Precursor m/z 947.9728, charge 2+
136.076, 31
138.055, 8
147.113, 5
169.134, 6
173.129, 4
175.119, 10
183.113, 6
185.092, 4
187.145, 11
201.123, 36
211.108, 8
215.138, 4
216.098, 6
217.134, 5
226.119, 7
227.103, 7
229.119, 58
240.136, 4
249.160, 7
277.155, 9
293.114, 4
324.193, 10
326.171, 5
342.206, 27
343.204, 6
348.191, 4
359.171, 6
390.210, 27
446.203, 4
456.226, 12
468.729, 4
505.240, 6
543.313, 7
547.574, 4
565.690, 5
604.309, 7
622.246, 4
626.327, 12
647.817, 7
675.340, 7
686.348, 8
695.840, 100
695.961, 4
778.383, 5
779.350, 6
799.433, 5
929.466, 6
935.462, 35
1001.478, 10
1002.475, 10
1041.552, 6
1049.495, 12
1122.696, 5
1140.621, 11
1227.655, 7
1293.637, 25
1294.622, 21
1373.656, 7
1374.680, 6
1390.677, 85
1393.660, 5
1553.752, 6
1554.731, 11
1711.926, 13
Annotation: 175.119 (y1 +R); 390.210 (y4 +TGG); 505.240 (y5 +D); 604.309 (y6 +V); 675.340 (y7 +A); 935.462 (y9 +PY); 1049.495 (y10 +N); 1293.637 (y12 +PF); 695.840 (y13^2 +P); 1553.752 (y14 +Y); 229.119 (b2 +EV); 342.206 (b3 +I); 1390.677 (b12); 211.108 (b2-H2O); 324.193 (b3-H2O); 1373.656 (b12-NH3); 201.123 (a2); 216.098 (internal TGG); 249.160 (internal IY-CO); 277.155 (internal IY); 359.171 (internal PFN); 446.203 (internal NPYA); 456.226 (internal PPFN); 136.076 (immonium Y)
Possible sequences: {"EVIYPPFNPYAVDTGGR": 0.99}
PTMs: none; Formula: C88H127N21O26; Theoretical neutral mass: 1893.9261 Da; Precursor mass error: +2.6 ppm; Matched intensity: 66%; Bonds covered: 11 of 16; Precursor neutral mass: 1893.931 Da; Order not fixed by the main ion series: E1-V2, P6-F7, P9-Y10, T14-G16

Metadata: Enzyme used for proteolysis: trypsin. The fragmentation method was HCD.